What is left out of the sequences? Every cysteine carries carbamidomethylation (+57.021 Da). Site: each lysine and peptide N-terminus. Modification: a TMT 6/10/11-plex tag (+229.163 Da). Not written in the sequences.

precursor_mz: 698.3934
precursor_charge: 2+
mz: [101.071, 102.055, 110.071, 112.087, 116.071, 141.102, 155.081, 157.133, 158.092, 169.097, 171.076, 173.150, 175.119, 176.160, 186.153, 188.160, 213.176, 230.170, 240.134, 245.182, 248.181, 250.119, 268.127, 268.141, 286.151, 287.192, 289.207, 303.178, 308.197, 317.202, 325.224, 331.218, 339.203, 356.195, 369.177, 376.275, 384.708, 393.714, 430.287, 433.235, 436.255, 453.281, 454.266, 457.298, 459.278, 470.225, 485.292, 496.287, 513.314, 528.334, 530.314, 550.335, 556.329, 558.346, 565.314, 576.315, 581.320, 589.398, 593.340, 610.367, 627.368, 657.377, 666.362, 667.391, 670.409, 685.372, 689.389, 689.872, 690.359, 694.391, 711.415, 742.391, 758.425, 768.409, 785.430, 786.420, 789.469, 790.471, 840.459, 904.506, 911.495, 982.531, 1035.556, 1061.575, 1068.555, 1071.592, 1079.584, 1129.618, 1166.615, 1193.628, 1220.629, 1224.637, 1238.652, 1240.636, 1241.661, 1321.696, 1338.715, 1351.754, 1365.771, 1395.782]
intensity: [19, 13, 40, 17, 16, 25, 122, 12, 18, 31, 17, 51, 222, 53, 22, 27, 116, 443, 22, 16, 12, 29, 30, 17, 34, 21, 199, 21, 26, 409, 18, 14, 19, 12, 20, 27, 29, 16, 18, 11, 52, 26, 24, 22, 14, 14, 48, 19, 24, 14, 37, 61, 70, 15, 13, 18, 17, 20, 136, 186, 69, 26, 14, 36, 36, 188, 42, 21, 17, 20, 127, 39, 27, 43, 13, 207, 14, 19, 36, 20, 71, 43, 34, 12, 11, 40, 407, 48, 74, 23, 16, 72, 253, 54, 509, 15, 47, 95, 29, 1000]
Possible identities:
* SPAAETPPLQR (near certain)
Modifications: only the fixed ones | Elemental formula: C58[13C]4H103N16[15N]O19 | Intensity explained: 62% | Bonds covered: 9 of 10 | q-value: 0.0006 | Taxon: Homo sapiens | Neutral mass: 1394.772 Da
Peak labels: [(101.071, "Q immonium"), (102.055, "E immonium"), (112.087, "R-NH3 immonium"), (158.092, "y1-NH3"), (175.119, "y1"), (230.170, "tag ion"), (240.134, "internal PAA"), (286.151, "y2-NH3"), (289.207, "a1"), (303.178, "y2"), (308.197, "internal PPL"), (317.202, "b1"), (339.203, "internal PLQ"), (369.177, "internal PAAE"), (436.255, "internal PPLQ"), (457.298, "a3"), (470.225, "internal PAAET"), (485.292, "b3"), (496.287, "y4-NH3"), (513.314, "y4"), (528.334, "a4"), (556.329, "b4"), (593.340, "y5-NH3"), (610.367, "y5"), (657.377, "a5"), (685.372, "b5"), (689.389, "precursor-H2O 2+"), (694.391, "y6-NH3"), (711.415, "y6"), (758.425, "a6"), (768.409, "b6-H2O"), (786.420, "b6"), (840.459, "y7"), (911.495, "y8"), (982.531, "y9"), (1061.575, "y10-H2O"), (1079.584, "y10"), (1395.782, "precursor")]

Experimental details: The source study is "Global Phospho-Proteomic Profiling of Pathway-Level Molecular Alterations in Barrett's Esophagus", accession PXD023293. Sample source (organism): Homo sapiens. Sample details: material: esophageal biopsy; multiplexed: Barrett's esophagus, paired adjacent normal and non-Barrett's control biopsies. Proteolysis: trypsin. The measurements were made on Q Exactive HF-X. These are deconvoluted peaks, so an ion of higher charge, the precursor included, can appear at its 1+ m/z.